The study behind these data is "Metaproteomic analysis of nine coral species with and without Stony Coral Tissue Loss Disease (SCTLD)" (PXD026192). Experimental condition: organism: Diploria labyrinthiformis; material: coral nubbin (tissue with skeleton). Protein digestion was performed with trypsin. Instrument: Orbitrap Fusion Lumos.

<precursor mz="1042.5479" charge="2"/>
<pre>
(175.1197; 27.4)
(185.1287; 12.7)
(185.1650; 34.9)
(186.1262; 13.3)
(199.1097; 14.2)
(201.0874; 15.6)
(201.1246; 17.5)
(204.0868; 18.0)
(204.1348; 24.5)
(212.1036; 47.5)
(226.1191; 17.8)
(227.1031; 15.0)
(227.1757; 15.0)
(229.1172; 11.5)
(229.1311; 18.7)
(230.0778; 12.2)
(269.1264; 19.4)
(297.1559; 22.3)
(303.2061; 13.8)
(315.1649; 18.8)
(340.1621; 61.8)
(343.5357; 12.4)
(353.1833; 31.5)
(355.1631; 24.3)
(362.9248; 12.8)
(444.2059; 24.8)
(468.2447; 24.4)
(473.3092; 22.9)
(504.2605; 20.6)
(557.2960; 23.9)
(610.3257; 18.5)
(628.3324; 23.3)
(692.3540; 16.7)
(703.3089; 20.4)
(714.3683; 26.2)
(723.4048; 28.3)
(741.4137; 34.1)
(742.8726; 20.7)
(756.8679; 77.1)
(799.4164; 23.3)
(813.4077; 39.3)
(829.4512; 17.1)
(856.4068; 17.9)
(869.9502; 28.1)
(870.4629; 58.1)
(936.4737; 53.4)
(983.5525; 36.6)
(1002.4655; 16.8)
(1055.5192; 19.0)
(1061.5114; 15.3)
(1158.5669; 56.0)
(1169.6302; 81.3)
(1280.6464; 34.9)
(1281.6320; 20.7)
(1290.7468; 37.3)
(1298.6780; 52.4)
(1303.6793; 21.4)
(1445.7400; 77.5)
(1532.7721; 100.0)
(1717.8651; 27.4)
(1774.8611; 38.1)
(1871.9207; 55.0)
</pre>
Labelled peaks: 185.1650 is a2, 212.1036 is int. PGG, 229.1172 is y2-H2O, 340.1621 is int. PGGQ, 355.1631 is int. PQE, 468.2447 is int. PQEI, 714.3683 is y6, 870.4629 is y7, 936.4737 is y16++, 983.5525 is y8, 1169.6302 is y9, 1280.6464 is y10-H2O, 1281.6320 is y10-NH3, 1298.6780 is y10, 1445.7400 is y11, 1532.7721 is y12, 1717.8651 is y14, 1774.8611 is y15, 1871.9207 is y16
Best match: VLPGGQSFEWLRPQEILD (secure)
Share of listed intensity explained: 47%
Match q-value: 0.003
Cleavage: one end was not made by the enzyme
Residues the ladder does not order: V1-L2, G5-Q6, P13-D18